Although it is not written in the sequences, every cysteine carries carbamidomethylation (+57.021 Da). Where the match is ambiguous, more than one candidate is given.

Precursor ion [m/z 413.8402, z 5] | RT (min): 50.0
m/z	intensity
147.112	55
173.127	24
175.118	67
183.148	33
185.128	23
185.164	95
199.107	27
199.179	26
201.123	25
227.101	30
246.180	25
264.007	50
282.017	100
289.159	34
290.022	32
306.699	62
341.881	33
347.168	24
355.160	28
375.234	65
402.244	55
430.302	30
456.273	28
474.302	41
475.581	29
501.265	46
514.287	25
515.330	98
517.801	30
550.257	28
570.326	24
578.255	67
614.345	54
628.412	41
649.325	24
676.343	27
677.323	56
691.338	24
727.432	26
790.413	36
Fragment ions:
147.112,y1
246.180,y2
430.302,y4
517.801,y9^2+
790.413,b6
185.164,a2
What it could be:
1. LVYREELKPEQLHALVK (90%)
Mods: none | Calculated mass: 2064.1732 Da | Mass error: -4.1 ppm | Share of listed intensity explained: 16% | Bonds covered: 5 of 16 | Neutral mass: 2064.165 Da | Order taken from the database: L1-E6, L7-K8, P9-H13, A14-L15
Likely also present: KGDTVLILINR, charge 3, m/z 414.59; its peaks: y1 175.118, y2 289.159, y3 402.244, b5 501.265, y4 515.330, b6 614.345, y5 628.412, b7 727.432

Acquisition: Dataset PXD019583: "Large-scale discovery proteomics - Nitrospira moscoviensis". Sample origin: Nitrospira moscoviensis. The sample: run type: fraction series; strain: M-1; genome: NZ_CP011801.1; material: cells; medium: NOB mineral salts medium with nitrite; setting: membrane bioreactor, steady state; extract: soluble protein fraction, high pH reversed-phase fractionated; fraction: high pH fraction 6. Proteins were proteolysed with trypsin. The measurements were made on Q Exactive.